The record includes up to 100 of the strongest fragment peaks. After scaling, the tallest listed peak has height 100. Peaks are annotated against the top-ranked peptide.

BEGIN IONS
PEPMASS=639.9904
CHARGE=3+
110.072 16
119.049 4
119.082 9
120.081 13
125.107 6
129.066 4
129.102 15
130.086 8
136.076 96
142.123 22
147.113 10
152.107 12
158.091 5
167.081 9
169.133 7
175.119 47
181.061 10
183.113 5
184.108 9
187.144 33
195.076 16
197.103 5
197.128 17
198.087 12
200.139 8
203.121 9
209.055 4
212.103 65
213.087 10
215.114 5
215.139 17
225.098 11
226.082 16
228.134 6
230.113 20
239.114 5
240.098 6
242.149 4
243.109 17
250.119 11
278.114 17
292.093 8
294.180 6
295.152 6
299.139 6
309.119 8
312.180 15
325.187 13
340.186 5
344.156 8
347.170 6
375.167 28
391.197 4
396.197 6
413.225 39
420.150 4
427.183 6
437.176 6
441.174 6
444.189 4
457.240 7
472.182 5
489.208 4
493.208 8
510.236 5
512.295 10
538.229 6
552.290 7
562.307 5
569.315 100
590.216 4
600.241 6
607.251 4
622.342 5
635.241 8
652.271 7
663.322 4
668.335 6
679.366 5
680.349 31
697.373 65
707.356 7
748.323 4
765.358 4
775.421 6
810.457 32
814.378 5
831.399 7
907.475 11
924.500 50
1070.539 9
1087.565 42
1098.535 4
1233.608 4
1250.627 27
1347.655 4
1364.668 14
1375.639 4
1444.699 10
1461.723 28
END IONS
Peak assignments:
- immonium H, 110.072
- immonium Y, 136.076
- y(1)-NH3, 158.091
- y(1), 175.119
- int(NP-CO), 184.108
- a(2), 187.144
- b(2)-H2O, 197.128
- int(NL-CO), 200.139
- int(NP), 212.103
- int(QN-CO), 215.114
- b(2), 215.139
- int(NL), 228.134
- int(TQ), 230.113
- int(TH), 239.114
- int(LQ), 242.149
- int(QN), 243.109
- int(NY-CO), 250.119
- int(NY), 278.114
- y(2)-NH3, 295.152
- y(2), 312.180
- b(3)-H2O, 325.187
- y(6)-H2O++, 340.186
- int(TQN), 344.156
- int(PNY), 375.167
- int(YNL), 391.197
- y(3)-NH3, 396.197
- y(3), 413.225
- int(NYY), 441.174
- b(4), 457.240
- int(NPNY), 489.208
- y(4), 512.295
- int(PNYY), 538.229
- y(5)-NH3, 552.290
- y(5), 569.315
- int(PNYYN), 652.271
- b(6), 668.335
- y(6)-H2O, 679.366
- y(6)-NH3, 680.349
- y(6), 697.373
- int(PNYYNL), 765.358
- y(7), 810.457
- b(7)-NH3, 814.378
- b(7), 831.399
- y(8)-NH3, 907.475
- y(8), 924.500
- y(9)-NH3, 1070.539
- y(9), 1087.565
- y(10)-NH3, 1233.608
- y(10), 1250.627
- y(11)-NH3, 1347.655
- y(11), 1364.668
- y(12)-NH3, 1444.699
- y(12), 1461.723
Call: LTQNPNYYNLQGVTHR [0.99]
Molecular formula: C84H128N26O26; Calculated monoisotopic mass: 1916.9493 Da; Matched intensity: 74%; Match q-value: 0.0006; Precursor neutral mass: 1916.949 Da; Order not shown by the fragments: L1-T2, Q3-N4

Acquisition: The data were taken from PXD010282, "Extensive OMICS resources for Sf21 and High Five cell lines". The study covers Spodoptera frugiperda and Trichoplusia ni. Recorded for this sample: strain: Sf21; material: cells; extract: tryptic peptides, high pH reversed-phase prefractionated; method: MaxQuant Andromeda peak list, HCD FTMS. The digest was prepared with trypsin. Fragments with a clear isotope pattern were recalculated as singly charged ions.